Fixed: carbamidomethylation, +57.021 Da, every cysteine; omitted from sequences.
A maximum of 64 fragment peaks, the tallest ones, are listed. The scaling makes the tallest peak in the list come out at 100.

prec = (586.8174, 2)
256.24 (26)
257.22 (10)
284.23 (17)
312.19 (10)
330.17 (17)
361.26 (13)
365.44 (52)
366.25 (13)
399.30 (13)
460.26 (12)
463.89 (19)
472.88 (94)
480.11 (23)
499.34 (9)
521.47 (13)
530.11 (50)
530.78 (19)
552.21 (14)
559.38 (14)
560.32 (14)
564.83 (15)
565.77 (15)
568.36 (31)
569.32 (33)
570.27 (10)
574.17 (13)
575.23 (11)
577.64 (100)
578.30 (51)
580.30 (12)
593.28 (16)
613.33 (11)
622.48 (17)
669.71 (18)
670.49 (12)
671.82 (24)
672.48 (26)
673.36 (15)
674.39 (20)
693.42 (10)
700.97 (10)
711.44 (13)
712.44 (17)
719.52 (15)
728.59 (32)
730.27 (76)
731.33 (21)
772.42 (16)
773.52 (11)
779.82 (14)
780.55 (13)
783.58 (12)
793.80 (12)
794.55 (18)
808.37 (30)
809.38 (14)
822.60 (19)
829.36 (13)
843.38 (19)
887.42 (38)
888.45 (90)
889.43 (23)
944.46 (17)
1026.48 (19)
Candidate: IDTLHLDFAK (confidence 0.99)
Modifications: none
Mass error: -3.0 ppm
Intensity explained: 36%
Cleavages seen: 8 of 9
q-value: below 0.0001
Taxon: Magallana gigas
Precursor neutral mass: 1171.620 Da
Ions assigned:
312.19 → b(3)-18
330.17 → b(3)
472.88 → y(8)^2
480.11 → y(4)
530.11 → y(9)^2
577.64 → parent-18^2
580.30 → b(5)
593.28 → y(5)
693.42 → b(6)
730.27 → y(6)
731.33 → y(6) iso1
808.37 → b(7)
809.38 → b(7) iso1
843.38 → y(7)
944.46 → y(8)
1026.48 → b(9)

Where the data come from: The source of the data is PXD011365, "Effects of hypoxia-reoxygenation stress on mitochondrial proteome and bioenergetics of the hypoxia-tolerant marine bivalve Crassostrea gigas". The sample originates from Magallana gigas. Sample details: material: gill mitochondria; extract: phosphoprotein-enriched mitochondrial proteins. Digestion of the proteins employed trypsin. Fragment masses are of low resolution, good to about 0.5 m/z.